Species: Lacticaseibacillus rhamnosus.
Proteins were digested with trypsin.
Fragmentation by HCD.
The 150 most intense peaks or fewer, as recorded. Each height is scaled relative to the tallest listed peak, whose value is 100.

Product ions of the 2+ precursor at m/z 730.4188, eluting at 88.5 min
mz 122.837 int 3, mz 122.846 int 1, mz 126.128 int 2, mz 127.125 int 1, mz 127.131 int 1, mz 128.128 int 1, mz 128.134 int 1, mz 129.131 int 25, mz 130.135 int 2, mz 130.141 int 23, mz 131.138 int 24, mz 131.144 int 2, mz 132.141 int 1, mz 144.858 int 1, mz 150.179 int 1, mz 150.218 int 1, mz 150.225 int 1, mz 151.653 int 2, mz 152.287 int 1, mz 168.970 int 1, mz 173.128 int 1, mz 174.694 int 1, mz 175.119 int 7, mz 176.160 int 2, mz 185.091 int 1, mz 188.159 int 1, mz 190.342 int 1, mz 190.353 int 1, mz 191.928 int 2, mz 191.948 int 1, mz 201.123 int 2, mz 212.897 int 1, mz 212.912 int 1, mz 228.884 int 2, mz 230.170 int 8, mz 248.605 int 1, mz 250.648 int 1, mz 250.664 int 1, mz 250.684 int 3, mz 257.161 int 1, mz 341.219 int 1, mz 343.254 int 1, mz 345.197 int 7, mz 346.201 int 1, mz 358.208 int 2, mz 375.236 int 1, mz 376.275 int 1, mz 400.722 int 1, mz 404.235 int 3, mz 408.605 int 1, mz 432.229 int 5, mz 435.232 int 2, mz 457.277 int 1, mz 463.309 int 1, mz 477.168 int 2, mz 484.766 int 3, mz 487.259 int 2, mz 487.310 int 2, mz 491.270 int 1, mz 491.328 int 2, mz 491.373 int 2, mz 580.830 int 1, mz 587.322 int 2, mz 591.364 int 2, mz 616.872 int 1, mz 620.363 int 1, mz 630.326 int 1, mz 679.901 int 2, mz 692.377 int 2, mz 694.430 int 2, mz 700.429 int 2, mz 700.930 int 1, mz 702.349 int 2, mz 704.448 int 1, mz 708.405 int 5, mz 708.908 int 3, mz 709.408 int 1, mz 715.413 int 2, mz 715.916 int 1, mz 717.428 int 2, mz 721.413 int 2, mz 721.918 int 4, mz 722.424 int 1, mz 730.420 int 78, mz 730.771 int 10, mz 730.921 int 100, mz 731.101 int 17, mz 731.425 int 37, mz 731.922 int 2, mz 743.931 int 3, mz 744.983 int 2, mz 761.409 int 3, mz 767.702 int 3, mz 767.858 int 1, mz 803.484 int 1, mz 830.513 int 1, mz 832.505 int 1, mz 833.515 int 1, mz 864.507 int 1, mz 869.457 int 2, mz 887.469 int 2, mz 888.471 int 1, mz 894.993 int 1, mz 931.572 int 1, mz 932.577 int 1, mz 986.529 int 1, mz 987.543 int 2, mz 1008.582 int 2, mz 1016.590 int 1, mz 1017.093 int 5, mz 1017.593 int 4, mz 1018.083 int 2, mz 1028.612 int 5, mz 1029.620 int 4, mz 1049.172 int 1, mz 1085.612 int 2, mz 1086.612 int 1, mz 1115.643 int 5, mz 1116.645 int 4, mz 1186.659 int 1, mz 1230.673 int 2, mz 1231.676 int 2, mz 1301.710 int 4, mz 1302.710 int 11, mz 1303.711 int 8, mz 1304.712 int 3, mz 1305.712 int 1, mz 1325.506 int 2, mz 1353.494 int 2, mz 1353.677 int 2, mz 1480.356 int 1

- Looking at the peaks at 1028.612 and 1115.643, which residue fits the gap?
  The spacing of 87.031 matches serine (S), whose residue mass is 87.032.

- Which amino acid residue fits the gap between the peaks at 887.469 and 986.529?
  The gap comes to 99.060. The residue that fits is valine (V), residue mass 99.068.

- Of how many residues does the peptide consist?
  It has 12 residues.

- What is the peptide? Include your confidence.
  (tmt)-DSPTLGSVVTVR - 99%

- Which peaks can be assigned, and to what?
  reporter at 126.128, reporter at 127.125, reporter at 127.131, reporter at 128.128, reporter at 128.134, reporter at 129.131, reporter at 130.135, reporter at 130.141, reporter at 131.138, reporter at 131.144, reporter M+1 at 132.141, y1 at 175.119, tag ion at 230.170, y2-NH3 at 257.161, b1 at 345.197, b1 M+1 at 346.201, y3-NH3 at 358.208, y3 at 375.236, a2 at 404.235, b2 at 432.229, y4-NH3 at 457.277, b4 at 630.326, y7 at 717.428, parent-H2O++ at 721.413, parent-NH3++ at 721.918, parent-NH3++ M+1 at 722.424, parent++ at 730.420, parent++ M+1 at 730.921, parent++ M+2 at 731.425, parent++ M+3 at 731.922, y8 at 830.513, b7-H2O at 869.457, b7 at 887.469, b7 M+1 at 888.471, y9 at 931.572, y9 M+1 at 932.577, b8 at 986.529, y10 at 1028.612, y10 M+1 at 1029.620, b9 at 1085.612, b9 M+1 at 1086.612, y11 at 1115.643, y11 M+1 at 1116.645, b10 at 1186.659
Apparently also in the isolation window: (tmt)-IEDDK(tmt)TVVQIQSK(tmt) (3+), giving y1 at 376.275, y2 at 463.309, b3 at 587.322, y3 at 591.364, b4 at 702.349, y4 at 704.448, y5 at 832.505